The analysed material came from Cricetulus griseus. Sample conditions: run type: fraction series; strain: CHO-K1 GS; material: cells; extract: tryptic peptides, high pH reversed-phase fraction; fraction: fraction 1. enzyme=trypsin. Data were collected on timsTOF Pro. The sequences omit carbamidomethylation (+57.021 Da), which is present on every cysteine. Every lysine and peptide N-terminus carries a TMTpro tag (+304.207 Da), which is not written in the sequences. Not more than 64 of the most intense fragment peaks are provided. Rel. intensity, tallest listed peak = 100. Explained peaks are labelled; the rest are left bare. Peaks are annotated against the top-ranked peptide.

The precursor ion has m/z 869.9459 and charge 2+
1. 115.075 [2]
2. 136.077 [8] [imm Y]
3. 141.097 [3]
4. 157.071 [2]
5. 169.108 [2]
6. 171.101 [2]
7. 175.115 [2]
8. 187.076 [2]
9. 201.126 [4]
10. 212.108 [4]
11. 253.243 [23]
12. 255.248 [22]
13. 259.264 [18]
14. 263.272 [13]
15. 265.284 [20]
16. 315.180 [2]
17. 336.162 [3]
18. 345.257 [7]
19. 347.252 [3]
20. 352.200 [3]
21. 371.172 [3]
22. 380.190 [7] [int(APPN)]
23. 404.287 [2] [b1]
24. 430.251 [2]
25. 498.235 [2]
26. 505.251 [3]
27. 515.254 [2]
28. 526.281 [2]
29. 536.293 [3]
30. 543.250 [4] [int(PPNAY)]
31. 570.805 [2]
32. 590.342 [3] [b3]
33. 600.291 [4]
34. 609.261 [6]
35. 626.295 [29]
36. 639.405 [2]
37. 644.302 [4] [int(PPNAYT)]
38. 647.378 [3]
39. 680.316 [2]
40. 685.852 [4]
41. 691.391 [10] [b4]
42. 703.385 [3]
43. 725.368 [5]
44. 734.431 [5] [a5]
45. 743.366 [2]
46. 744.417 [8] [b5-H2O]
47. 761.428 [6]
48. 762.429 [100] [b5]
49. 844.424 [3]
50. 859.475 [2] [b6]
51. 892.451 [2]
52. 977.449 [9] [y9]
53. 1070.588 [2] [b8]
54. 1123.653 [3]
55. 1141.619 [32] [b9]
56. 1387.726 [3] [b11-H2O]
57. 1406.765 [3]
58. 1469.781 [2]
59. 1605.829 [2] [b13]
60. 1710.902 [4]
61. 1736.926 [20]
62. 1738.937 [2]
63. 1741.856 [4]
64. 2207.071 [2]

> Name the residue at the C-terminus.
D (aspartate).

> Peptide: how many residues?
14 residues.

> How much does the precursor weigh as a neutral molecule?
Neutral mass = 2 × (m/z − 1.00728) = 1737.877 Da.

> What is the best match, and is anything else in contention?
VGETAPPNAYTVTD - very strong

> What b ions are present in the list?
b1, b3, b4, b5, b6, b8, b9 and b13.